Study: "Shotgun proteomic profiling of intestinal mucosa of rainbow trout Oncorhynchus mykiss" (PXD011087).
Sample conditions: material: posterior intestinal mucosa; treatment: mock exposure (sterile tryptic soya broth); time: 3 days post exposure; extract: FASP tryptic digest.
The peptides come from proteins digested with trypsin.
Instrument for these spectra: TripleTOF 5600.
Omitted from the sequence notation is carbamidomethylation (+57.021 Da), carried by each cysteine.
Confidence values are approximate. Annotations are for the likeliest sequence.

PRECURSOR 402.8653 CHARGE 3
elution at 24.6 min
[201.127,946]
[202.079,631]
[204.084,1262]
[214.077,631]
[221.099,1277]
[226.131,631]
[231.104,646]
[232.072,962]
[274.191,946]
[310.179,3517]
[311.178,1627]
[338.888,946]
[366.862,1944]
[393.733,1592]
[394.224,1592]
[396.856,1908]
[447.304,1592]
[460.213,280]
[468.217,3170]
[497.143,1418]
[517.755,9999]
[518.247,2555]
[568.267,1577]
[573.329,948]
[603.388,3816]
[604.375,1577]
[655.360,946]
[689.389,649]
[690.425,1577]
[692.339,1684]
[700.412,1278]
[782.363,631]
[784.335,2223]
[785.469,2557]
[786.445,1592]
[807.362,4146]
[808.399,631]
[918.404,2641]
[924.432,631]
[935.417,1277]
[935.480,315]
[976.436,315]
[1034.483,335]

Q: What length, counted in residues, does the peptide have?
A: 10 residues.

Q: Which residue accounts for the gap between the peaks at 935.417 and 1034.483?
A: Observed difference: 99.066. Matching residue: valine (V). Residue mass: 99.068.

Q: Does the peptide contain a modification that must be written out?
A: None.

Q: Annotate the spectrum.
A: 396.86 [precursor-H2O 3+], 468.22 [y(7) 2+], 517.76 [y(8) 2+], 568.27 [y(9) 2+], 692.34 [y(5)], 807.36 [y(6)], 918.40 [y(7)-NH3], 935.42 [y(7)], 1034.48 [y(8)]

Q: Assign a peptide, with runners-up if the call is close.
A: ATVQDMEKER
How sure: 0.99
Could also be: none

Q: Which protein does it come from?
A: Microtubule-associated protein RP/EB family member 1 (GSONMT00057059001, A0A060WVU4), residues 213 to 222; number of other genes with the same peptide: 2.

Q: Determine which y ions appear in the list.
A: y5, y6, y7, y8 and y9.